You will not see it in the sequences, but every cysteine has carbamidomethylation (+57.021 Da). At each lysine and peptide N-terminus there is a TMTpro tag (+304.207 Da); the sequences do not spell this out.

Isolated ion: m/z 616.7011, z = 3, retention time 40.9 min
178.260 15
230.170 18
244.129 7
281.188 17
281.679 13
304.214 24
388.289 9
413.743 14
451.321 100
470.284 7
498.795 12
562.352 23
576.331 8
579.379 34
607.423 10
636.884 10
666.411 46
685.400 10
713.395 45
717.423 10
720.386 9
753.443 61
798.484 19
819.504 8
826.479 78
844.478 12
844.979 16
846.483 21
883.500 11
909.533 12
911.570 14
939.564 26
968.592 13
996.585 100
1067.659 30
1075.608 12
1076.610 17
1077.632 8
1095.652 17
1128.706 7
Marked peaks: 607.423: y2 +KR, 304.214: y2^2, 819.504: y4 +PD, 1128.706: y7 +PVL, 636.884: y9^2 +GS, 576.331: b3 +VGD, 720.386: b5 +GS
Candidate: VGDGSPVLPDKR - 90%
PTMs: only the fixed ones
Monoisotopic mass: 1847.0762 Da
Error: +2.9 ppm
Bonds covered: 4 of 11
Protein: ADP-ribosylation factor-like protein 6-interacting protein 6 (Arl6ip6, Q8BH07)
Taxon: Mus musculus
Order not fixed by the main ion series: V1-D3, G4-S5, P6-L8, P9-D10, K11-R12

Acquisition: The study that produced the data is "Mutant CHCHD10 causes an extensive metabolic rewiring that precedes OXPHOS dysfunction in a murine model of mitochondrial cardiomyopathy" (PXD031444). Sample from Mus musculus. Experimental condition: material: heart. enzyme=trypsin. Acquisition: HCD on Orbitrap Fusion Lumos.